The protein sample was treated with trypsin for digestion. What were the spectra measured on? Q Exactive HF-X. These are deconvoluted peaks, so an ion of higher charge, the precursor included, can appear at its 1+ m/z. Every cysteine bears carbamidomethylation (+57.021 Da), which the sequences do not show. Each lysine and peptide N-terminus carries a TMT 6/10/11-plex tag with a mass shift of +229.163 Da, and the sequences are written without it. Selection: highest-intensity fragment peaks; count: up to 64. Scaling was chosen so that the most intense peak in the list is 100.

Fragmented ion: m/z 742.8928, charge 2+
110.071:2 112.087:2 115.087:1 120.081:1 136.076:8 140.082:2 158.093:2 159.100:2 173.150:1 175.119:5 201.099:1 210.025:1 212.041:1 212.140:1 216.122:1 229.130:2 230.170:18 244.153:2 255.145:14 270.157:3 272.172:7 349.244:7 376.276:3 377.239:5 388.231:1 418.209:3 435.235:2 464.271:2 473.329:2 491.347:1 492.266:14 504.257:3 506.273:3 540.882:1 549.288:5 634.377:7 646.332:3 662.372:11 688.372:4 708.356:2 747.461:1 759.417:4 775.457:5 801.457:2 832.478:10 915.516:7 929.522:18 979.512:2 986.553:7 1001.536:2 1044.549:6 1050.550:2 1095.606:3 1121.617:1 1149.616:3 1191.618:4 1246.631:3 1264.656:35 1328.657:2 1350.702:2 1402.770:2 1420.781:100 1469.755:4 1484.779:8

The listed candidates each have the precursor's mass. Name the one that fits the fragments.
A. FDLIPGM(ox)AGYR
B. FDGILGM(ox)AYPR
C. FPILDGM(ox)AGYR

Answer: B

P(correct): 99%
Interpreted peaks: 112.087 [Imm-R-NH3] | 120.081 [Imm-F] | 136.076 [Imm-Y] | 158.093 [y1-NH3+] | 175.119 [y1+] | 230.170 [cleaved tag] | 255.145 [y2-NH3+] | 272.172 [y2+] | 349.244 [a1+] | 377.239 [b1+] | 418.209 [y3-NH3+] | 435.235 [y3+] | 464.271 [a2+] | 492.266 [b2+] | 506.273 [y4+] | 549.288 [b3+] | 634.377 [a4+] | 646.332 [y6-CH4SO+] | 662.372 [b4+] | 747.461 [a5+] | 759.417 [y7-CH4SO+] | 775.457 [b5+] | 832.478 [b6+] | 915.516 [b7-CH4SO+] | 929.522 [y9-CH4SO+] | 979.512 [b7+] | 986.553 [b8-CH4SO+] | 1044.549 [y10-CH4SO+] | 1050.550 [b8+] | 1149.616 [b9-CH4SO+] | 1484.779 [prec+]